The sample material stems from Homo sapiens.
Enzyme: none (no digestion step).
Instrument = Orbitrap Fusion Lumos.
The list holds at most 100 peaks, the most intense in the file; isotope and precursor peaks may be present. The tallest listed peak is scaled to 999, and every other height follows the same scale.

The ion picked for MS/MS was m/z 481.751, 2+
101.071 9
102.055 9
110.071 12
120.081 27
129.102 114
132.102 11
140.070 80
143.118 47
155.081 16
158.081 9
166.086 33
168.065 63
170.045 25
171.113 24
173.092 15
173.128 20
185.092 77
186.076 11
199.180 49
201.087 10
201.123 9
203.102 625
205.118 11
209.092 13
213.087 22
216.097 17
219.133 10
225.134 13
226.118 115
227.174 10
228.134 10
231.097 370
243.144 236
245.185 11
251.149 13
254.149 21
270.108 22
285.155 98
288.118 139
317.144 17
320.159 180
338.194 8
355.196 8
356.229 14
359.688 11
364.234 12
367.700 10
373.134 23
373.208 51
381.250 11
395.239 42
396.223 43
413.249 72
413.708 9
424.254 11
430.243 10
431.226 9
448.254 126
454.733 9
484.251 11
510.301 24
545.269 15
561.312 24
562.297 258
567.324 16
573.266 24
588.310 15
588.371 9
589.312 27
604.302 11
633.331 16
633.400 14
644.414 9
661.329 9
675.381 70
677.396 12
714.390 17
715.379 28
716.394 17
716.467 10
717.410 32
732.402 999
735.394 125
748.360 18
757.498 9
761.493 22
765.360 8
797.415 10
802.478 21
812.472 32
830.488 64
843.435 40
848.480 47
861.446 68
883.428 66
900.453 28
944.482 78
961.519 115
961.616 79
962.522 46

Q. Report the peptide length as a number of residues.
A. Number of residues: 9.

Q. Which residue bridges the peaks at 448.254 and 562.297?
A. Here the gap is 114.043, a match for asparagine (N) with its residue mass of 114.043.

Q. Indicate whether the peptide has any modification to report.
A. Negative.

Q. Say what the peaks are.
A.
166.086: y1 +F
320.159: y3 +PG
448.254: y4 +K
562.297: y5 +N
675.381: y6 +I
338.194: y6²⁺
732.402: y7 +G
861.446: y8 +E
431.226: y8²⁺
231.097: b2 +TE
288.118: b3 +G
797.415: b8
430.243: y4-H2O
545.269: y5-NH3
715.379: y7-NH3
843.435: y8-H2O
213.087: b2-H2O
270.108: b3-H2O
203.102: a2
143.118: internal GI-CO
155.081: internal PG
171.113: internal GI
228.134: internal IN
243.144: internal NK
285.155: internal GIN
356.229: internal INK
413.249: internal GINK
102.055: E immonium
120.081: F immonium

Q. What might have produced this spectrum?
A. TEGINKPGF 99%

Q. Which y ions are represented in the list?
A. y1, y3, y4, y5, y6, y7 and y8.

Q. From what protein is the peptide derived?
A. Whirlin (WHRN, Q9P202), residues 396 to 404.

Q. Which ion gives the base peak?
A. Ion y7 is the peak at m/z 732.402: the last 7 residues (GINKPGF), charge 1+.